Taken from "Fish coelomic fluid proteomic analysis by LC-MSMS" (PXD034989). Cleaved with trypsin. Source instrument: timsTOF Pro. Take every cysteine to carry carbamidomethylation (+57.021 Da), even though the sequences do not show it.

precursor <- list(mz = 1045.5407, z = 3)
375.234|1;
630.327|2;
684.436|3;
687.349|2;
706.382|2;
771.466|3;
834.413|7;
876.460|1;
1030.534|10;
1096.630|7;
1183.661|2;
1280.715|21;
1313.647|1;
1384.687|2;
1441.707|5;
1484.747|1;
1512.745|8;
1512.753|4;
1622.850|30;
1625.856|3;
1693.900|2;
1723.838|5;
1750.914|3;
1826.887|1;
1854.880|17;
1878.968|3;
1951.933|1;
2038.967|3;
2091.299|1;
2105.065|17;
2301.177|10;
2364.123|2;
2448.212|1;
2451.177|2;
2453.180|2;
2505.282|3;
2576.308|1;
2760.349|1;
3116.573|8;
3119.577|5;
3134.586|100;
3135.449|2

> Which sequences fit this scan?
KEVMAAGFPVPEGAGAPNMPSPDISPLVTVR
Match probability: 99%
Not ruled out: none

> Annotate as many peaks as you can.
{"y3": 375.23, "b6": 630.33, "y6": 684.44, "b7": 687.35, "y13++": 706.38, "y7": 771.47, "b8": 834.41, "b10": 1030.53, "y10": 1096.63, "y11": 1183.66, "y12": 1280.72, "b13": 1313.65, "b14": 1384.69, "b15": 1441.71, "a16": 1484.75, "b16": 1512.75, "y15": 1622.85, "y16": 1693.90, "b18": 1723.84, "y17": 1750.91, "a19": 1826.89, "b19": 1854.88, "y19": 1878.97, "b20": 1951.93, "b21": 2038.97, "y21": 2105.07, "y23": 2301.18, "b24": 2364.12, "b25": 2451.18, "y25": 2505.28, "y26": 2576.31, "b28": 2760.35, "parent": 3134.59}

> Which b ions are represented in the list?
b6, b7, b8, b10, b13, b14, b15, b16, b18, b19, b20, b21, b24, b25 and b28.

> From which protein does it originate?
Alpha-2-macroglobulin-like (A0A8C9XB82, Sander lucioperca), residues 649 to 679 (shared; other genes: 3).

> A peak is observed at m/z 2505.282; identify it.
m/z 2505.282 = y25; the last 25 residues (GFPVPEGAGAPNMPSPDISPLVTVR), charge 1+.